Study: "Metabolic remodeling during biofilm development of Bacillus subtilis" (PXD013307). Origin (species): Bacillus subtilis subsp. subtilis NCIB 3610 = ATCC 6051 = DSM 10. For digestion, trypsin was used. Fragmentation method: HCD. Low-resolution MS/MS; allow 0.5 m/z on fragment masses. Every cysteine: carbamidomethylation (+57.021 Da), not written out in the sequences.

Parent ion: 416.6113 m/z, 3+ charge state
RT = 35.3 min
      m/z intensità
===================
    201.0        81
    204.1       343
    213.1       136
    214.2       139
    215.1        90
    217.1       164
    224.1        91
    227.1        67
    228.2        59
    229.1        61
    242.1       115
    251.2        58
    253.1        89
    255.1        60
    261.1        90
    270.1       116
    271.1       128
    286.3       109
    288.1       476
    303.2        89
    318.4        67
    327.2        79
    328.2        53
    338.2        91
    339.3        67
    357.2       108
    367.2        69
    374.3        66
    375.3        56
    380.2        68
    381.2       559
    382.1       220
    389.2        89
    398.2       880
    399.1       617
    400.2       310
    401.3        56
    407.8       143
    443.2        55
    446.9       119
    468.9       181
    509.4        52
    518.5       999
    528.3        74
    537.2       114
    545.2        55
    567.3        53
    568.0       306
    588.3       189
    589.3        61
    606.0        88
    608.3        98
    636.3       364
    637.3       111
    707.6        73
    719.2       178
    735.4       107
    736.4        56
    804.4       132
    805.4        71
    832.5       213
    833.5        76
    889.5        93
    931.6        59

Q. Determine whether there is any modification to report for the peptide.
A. No, there is none to report.

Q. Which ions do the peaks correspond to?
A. [(204.1, "y2"), (213.1, "b2"), (270.1, "b5²⁺"), (303.2, "y3"), (468.9, "y9²⁺"), (518.5, "y10²⁺"), (568.0, "y11²⁺"), (636.3, "b6"), (637.3, "b6 iso1")]

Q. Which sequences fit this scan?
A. LVVARPIVPVGK
Conf.: near certain, 99%